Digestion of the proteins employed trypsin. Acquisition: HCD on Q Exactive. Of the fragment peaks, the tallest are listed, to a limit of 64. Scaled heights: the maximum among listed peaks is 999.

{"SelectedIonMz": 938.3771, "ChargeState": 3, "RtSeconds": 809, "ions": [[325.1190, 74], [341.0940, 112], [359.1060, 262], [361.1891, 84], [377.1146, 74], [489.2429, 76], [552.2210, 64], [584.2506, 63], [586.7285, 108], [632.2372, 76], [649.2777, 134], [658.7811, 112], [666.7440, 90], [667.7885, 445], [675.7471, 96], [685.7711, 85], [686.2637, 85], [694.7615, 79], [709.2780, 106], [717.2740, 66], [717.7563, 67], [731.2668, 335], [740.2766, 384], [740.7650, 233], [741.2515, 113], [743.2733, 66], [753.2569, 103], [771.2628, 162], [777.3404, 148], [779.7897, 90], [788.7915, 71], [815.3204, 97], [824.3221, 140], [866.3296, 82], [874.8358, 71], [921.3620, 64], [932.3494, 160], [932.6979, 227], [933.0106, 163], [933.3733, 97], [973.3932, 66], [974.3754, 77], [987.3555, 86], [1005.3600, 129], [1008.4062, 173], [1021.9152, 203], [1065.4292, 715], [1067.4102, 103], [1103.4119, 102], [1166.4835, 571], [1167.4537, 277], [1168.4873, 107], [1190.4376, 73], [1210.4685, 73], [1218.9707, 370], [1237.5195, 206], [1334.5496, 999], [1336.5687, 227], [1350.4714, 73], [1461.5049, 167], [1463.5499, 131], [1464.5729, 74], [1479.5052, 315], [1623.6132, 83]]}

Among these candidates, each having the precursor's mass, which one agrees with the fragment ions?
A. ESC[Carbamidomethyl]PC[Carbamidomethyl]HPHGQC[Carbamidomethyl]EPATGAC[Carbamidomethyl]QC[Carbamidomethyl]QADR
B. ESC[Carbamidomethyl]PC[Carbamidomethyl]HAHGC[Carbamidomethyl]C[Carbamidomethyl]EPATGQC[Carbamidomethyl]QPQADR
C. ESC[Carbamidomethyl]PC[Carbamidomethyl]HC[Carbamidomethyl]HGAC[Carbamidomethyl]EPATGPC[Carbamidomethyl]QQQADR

Answer: A

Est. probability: 99%
Fragment ions:
mz,ion
359.1060,b3-H2O
361.1891,y3
377.1146,b3
489.2429,y4
586.7285,b10-H2O(2+)
632.2372,y5-NH3
649.2777,y5
658.7811,y12-H2O(2+)
666.7440,b11-H2O(2+)
667.7885,y12(2+)
675.7471,b11(2+)
709.2780,PHGQC[Carbamidomethyl]E internal
731.2668,b12-H2O(2+)
740.2766,b12(2+)
753.2569,b6-H2O
771.2628,b6
777.3404,y6
779.7897,b13-H2O(2+)
788.7915,b13(2+)
815.3204,b14-H2O(2+)
824.3221,b14(2+)
866.3296,b15-NH3(2+)
874.8358,b15(2+)
932.3494,p-H2O(3+)
932.6979,p-NH3(3+)
973.3932,y17(2+)
987.3555,b8-H2O
1005.3600,b8
1008.4062,y8
1021.9152,y18(2+)
1065.4292,y9
1166.4835,y10
1190.4376,b10
1210.4685,y21-NH3(2+)
1218.9707,y21(2+)
1237.5195,y11
1334.5496,y12
1350.4714,b11
1461.5049,b12-H2O
1479.5052,b12
1623.6132,y14